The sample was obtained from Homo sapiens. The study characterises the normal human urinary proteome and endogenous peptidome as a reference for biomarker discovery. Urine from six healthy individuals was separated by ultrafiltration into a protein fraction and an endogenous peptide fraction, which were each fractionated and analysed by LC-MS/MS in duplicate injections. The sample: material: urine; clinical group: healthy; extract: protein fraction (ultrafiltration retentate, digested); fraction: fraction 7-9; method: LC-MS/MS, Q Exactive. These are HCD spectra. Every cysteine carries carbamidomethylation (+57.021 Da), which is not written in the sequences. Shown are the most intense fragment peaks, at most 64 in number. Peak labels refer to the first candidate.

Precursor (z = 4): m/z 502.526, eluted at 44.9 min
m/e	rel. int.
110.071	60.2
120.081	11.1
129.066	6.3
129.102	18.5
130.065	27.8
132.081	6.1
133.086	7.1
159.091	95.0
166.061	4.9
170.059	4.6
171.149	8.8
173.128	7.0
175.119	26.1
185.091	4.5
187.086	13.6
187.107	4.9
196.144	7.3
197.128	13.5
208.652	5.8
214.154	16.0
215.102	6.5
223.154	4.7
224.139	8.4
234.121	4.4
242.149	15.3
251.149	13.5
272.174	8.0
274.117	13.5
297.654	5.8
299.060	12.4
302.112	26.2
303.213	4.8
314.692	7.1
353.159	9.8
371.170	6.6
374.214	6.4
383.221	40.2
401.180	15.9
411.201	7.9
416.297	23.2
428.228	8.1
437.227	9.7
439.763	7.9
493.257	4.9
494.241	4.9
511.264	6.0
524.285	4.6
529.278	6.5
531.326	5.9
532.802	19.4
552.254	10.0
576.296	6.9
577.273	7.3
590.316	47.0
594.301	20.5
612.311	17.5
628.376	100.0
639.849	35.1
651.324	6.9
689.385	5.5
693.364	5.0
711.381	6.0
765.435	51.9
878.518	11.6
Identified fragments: 175.119 -> y1 +R, 303.213 -> y2 +K, 416.297 -> y3 +L, 208.652 -> y3²⁺, 531.326 -> y4 +D, 628.376 -> y5 +P, 314.692 -> y5²⁺, 765.435 -> y6 +H, 383.221 -> y6²⁺, 878.518 -> y7 +I, 439.763 -> y7²⁺, 532.802 -> y8²⁺ +W, 590.316 -> y9²⁺ +D, 639.849 -> y10²⁺ +V, 689.385 -> y11²⁺ +V, 242.149 -> b2 +QI, 428.228 -> b3 +W, 529.278 -> b4 +T, 374.214 -> y6-H2O²⁺, 524.285 -> y8-NH3²⁺, 224.139 -> b2-H2O, 411.201 -> b3-NH3, 511.264 -> b4-H2O, 612.311 -> b5-H2O, 711.381 -> b6-H2O, 214.154 -> a2, 187.107 -> internal-VD-CO, 215.102 -> internal-VD, 223.154 -> internal-IH-CO, 251.149 -> internal-IH, 274.117 -> internal-DW-CO, 302.112 -> internal-DW, 401.180 -> internal-VDW, 437.227 -> internal-WIH, 552.254 -> internal-DWIH, 110.071 -> H immonium, 159.091 -> W immonium
Candidate: QIWTTVVDWIHPDLKR, firm, 99%
Calculated monoisotopic mass: 2006.0738 Da
Matched intensity: 76%
Bonds covered: 14 of 15
Protein's organism: Homo sapiens
Precursor neutral mass: 2006.075 Da